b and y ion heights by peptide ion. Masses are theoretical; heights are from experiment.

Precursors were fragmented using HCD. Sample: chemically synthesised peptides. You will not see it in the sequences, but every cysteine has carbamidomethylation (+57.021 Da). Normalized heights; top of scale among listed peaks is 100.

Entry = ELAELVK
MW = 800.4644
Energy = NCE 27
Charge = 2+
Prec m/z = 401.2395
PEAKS
147.113 | 39 y1
243.134 | 7 b2
246.181 | 31 y2
280.176 | 11 y5^2+
314.171 | 22 b3
336.718 | 4 y6^2+
359.265 | 48 y3
488.308 | 36 y4
559.345 | 100 y5
672.429 | 4 y6
END

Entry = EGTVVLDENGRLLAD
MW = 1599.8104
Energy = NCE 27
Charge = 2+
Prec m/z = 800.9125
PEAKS
134.045 | 3 y1
187.071 | 3 b2
205.082 | 12 y2
288.119 | 32 b3
318.166 | 5 y3
387.187 | 32 b4
486.256 | 27 b5
558.288 | 1 y10^2+
585.791 | 17 b11^2+
587.351 | 3 y5
599.340 | 7 b6
607.822 | 2 y11^2+
642.333 | 24 b12^2+
644.373 | 11 y6
657.357 | 1 y12^2+
698.875 | 10 b13^2+
714.367 | 3 b7
734.394 | 5 b14^2+
758.416 | 18 y7
887.458 | 22 y8
1002.485 | 69 y9
1115.569 | 100 y10
1170.575 | 6 b11
1214.638 | 57 y11
1283.659 | 8 b12
1313.706 | 7 y12
1396.743 | 4 b13
END

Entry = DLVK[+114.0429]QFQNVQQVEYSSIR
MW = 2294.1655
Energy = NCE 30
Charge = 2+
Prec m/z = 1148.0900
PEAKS
175.119 | 24 y1
229.118 | 51 b2
288.203 | 10 y2
328.187 | 21 b3
375.235 | 26 y3
462.267 | 51 y4
570.325 | 24 b4
625.330 | 63 y5
698.383 | 17 b5
754.373 | 95 y6
845.452 | 16 b6
853.441 | 55 y7
863.431 | 4 y14^2+
973.510 | 13 b7
981.500 | 53 y8
984.500 | 40 y15^2+
1034.035 | 10 y16^2+
1087.553 | 7 b8
1090.577 | 2 y17^2+
1109.559 | 100 y9
1186.621 | 14 b9
1208.627 | 40 y10
1314.680 | 6 b10
1322.670 | 61 y11
1442.739 | 3 b11
1450.729 | 48 y12
1541.807 | 5 b12
1597.797 | 59 y13
1725.855 | 40 y14
1967.993 | 3 y15
END